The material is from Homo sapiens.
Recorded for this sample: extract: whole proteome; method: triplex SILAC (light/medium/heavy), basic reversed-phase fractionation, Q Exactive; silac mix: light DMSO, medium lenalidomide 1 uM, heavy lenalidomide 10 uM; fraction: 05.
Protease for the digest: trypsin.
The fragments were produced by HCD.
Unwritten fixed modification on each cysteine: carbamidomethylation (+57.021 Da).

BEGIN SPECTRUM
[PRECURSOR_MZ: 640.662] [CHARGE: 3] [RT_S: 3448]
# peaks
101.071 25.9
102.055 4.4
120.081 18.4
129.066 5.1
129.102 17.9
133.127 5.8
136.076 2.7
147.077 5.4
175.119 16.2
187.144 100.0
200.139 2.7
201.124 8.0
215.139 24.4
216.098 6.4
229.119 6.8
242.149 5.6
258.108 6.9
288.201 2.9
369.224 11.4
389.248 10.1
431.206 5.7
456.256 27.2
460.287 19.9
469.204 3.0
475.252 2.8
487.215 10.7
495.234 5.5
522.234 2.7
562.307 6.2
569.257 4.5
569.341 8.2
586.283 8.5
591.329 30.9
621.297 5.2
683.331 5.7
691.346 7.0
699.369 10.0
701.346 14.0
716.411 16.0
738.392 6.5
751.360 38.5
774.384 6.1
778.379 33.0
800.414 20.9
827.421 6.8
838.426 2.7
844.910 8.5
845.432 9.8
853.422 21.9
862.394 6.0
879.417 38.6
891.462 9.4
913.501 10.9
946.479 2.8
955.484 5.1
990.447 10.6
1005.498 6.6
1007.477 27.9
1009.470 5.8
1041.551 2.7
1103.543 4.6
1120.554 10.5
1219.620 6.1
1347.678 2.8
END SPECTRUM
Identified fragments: y1+ 175.119, y2+ 288.201, y3+ 389.248, y4+ 460.287, y5+ 591.329, y6+ 751.360, y7+ 879.417, y8+ 1007.477, y9+ 1120.554, y10+ 1219.620, y11+ 1347.678, y12++ 738.392, y14++ 853.422, b2+ 215.139, b6+ 701.346, b7+ 800.414, b8+ 913.501, b9+ 1041.551, y7-NH3+ 862.394, y7-H2O++ 431.206, y8-NH3+ 990.447, y8-H2O++ 495.234, y9-NH3+ 1103.543, y14-NH3++ 844.910, b6-H2O+ 683.331, a2+ 187.144, int. LD-CO 201.124, int. LD 229.119, int. LQ 242.149, int. DDKQ 487.215, Q immonium 101.071
Matches:
1. TLDDKQVLQQCMATLR | confident, 99%
PTMs: only the fixed ones
Explained intensity: 65%
From protein: Lysine-specific histone demethylase 2 (KDM1B, Q8NB78)
Measured neutral mass: 1918.964 Da
Stretches of unproven order: T1-L2